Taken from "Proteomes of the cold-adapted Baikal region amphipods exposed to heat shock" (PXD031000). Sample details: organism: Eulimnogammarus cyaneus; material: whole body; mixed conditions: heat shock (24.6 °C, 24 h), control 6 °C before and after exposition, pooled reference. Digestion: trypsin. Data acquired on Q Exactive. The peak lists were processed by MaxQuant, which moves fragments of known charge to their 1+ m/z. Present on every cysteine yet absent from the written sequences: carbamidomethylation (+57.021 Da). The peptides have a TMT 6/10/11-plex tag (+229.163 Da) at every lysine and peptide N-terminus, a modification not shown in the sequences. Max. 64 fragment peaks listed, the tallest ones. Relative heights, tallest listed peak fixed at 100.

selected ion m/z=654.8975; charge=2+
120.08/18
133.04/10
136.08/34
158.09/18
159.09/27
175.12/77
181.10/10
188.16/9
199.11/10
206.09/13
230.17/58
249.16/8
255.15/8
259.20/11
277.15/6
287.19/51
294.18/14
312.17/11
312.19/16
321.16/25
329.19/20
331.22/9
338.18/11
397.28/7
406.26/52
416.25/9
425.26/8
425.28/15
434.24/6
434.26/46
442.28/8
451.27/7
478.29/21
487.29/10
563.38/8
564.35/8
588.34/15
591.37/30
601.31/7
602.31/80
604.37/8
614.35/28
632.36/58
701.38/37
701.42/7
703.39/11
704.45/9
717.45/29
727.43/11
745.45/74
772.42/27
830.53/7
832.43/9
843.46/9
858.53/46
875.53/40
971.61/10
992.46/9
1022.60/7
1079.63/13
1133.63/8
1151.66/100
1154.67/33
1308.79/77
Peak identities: y1 175.12, y2 338.18, y3 451.27, y4 564.35, y7 875.53, y8 1022.60, b1 287.19, b2 434.26, b4 632.36, b5 745.45, b6 858.53, b7 971.61, y1-17 158.09, y2-17 321.16, y3-17 434.24, b2-18 416.25, b4-18 614.35, b5-18 727.43, a1 259.20, a2 406.26, a4 604.37, a5 717.45, a6 830.53, precursor 1308.79, internal PT-18 181.10, internal PT 199.11, internal PTL-18 294.18, internal PTL 312.19, internal PTLL 425.28, imm(F) 120.08, imm(Y) 136.08, cleaved tag 230.17
Shortlist:
#1 GFPTLLLYR: very strong
Modifications: only the fixed ones | Molecular formula: C61[13C]4H102N13[15N]O14 | Intensity explained: 60% | Backbone bonds with an ion: 7 of 8 | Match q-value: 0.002 | Order not shown by the fragments: P3-T4